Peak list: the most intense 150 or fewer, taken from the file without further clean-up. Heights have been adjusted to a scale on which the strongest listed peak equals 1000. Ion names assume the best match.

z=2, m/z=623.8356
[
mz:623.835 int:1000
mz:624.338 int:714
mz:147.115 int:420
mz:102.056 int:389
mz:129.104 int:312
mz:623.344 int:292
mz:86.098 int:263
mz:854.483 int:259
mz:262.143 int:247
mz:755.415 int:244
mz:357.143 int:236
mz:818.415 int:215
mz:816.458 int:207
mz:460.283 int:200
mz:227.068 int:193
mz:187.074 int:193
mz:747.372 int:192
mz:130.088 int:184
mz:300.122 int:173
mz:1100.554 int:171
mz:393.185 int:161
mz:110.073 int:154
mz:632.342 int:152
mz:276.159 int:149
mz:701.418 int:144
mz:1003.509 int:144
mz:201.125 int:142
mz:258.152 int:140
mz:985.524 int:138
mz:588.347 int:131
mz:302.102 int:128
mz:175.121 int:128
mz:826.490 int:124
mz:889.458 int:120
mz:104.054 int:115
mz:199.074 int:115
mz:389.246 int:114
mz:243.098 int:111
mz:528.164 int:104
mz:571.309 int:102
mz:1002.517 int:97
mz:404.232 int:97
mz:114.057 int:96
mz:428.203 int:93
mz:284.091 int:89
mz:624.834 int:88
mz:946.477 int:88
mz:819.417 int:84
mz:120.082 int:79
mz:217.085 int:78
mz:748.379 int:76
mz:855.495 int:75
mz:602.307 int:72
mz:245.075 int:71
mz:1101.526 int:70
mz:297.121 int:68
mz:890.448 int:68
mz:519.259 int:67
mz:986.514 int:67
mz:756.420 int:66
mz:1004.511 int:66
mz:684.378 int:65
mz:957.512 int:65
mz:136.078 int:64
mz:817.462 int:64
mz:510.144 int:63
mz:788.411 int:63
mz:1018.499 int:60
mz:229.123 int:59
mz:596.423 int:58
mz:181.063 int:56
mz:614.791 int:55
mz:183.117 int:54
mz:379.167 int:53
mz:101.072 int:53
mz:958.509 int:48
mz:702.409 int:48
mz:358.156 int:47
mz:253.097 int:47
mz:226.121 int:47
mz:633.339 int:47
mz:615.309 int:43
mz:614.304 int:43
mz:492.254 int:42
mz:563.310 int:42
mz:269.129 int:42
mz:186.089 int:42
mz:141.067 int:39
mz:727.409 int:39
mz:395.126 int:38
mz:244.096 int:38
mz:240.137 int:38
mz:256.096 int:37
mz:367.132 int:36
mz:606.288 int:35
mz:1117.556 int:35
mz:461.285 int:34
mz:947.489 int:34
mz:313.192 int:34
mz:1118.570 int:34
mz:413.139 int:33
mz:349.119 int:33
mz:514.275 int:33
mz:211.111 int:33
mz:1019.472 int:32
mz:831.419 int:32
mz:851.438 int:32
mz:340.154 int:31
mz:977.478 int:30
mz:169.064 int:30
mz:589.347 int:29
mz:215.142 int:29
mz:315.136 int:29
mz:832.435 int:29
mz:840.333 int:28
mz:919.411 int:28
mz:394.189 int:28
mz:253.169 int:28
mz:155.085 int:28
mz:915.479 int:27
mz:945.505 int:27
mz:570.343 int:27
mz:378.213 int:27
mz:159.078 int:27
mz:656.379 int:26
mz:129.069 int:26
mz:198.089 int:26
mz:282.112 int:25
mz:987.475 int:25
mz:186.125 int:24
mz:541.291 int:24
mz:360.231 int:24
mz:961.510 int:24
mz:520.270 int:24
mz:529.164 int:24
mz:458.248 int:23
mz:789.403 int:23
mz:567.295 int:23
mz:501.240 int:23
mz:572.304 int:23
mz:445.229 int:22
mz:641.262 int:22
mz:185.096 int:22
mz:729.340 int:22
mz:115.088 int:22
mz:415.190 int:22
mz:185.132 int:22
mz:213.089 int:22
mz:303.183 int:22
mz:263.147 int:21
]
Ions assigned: y1 +K (147.115), y2 +D (262.143), y3 +M (393.185), y4 +V (492.254), y9 (977.478), y10^2 +R (567.295), b6 (684.378), b7 +A (755.415), b7^2 (378.213), b8 +V (854.483), b9 +M (985.524), b10 +D (1100.554), y1-18 (129.104), y1-17 (130.088), b2-17 (253.169), a6 (656.379), a8 (826.490), p^2 (623.835), DEG-18 internal (284.091), DEG internal (302.102), DEGL internal (415.190), imm L/I (86.098), imm E (102.056), imm M (104.054), y2 M+1 (263.147), y3 M+1 (394.189), p^2 M+1 (624.338), b7 M+1 (756.420)
Best match: IRDEGLAVMDK
ID confidence: very strong
Molecular formula: C52H91N15O18S
Intensity explained: 39%
Bond coverage: 7 of 10
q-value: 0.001
Organism: Homo sapiens
Precursor neutral mass: 1245.657 Da
Residues the ladder does not order: D3-L6

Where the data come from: Sample origin: Homo sapiens. enzyme=trypsin. Instrument: Q Exactive; fragmentation: HCD.